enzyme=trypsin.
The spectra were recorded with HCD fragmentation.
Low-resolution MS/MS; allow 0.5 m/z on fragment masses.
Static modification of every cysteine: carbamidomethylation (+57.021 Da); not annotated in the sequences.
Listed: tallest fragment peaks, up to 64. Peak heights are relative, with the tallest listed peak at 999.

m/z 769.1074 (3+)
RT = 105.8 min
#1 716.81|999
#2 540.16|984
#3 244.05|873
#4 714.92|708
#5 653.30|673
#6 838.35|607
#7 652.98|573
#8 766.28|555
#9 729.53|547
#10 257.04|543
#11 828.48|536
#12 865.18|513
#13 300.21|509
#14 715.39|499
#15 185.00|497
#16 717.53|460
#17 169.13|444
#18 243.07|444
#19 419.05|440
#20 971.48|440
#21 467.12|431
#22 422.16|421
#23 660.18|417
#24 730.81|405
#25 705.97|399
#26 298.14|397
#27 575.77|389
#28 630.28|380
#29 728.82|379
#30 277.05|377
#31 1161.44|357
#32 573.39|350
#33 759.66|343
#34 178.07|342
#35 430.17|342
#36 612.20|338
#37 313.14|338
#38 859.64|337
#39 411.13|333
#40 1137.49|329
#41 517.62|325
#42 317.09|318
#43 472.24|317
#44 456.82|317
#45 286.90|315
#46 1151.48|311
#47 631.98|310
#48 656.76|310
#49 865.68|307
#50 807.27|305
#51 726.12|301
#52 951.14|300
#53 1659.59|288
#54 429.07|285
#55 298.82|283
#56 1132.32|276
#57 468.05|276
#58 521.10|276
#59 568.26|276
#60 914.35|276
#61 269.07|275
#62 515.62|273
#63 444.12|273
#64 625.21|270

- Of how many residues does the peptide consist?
  22 residues long.

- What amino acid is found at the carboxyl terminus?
  Lysine (K)

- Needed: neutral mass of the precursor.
  It is 2304.300 Da, since (m/z − 1.00728) × 3 gives that value.

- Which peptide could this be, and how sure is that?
  PAELELIVPSPAFILAAESLPK
Reliability: 99%

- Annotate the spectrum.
    540.16 b5+
  244.05 y2+
  653.30 b6+
  766.28 b7+
  828.48 y8+
  715.39 y7+
  169.13 b2+
  298.14 b3+
  573.39 y5+
  411.13 b4+
  444.12 y4+
  625.21 a6+

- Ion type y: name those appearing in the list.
  y2, y4, y5, y7 and y8.

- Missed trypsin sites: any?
  No missed cleavages.